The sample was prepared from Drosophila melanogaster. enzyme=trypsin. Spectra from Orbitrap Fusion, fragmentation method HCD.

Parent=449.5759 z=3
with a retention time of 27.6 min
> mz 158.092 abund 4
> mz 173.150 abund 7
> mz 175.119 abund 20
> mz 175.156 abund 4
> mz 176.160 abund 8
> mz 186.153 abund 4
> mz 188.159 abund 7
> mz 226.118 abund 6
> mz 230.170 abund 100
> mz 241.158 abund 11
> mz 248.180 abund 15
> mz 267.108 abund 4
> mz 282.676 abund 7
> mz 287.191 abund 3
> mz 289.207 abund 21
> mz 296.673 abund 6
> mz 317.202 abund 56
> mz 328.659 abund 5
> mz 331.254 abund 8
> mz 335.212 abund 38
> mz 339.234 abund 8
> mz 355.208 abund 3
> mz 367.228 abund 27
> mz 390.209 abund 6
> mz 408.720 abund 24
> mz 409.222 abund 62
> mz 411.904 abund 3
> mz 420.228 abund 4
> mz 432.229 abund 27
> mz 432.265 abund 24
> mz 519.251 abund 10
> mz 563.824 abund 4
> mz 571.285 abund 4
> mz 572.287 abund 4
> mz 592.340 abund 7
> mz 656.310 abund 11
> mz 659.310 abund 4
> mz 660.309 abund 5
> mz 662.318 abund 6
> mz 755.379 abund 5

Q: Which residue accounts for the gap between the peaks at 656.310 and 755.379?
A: The gap amounts to 99.069; the matching residue is valine (V) at residue mass 99.068.

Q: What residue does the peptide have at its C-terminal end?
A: R = arginine.

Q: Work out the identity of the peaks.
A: 175.12 (y1 +R); 390.21 (y3 +TN); 519.25 (y4 +E); 656.31 (y5 +H); 328.66 (y5++); 755.38 (y6 +V); 367.23 (b1 +[+229.1629]-H); 592.34 (b3 +PQ); 296.67 (b3++); 158.09 (y1-NH3); 339.23 (a1); 230.17 (cleaved tag)

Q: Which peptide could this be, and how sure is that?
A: [+229.1629]-HPQVHETNR (very strong)

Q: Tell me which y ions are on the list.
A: y1, y3, y4, y5 and y6.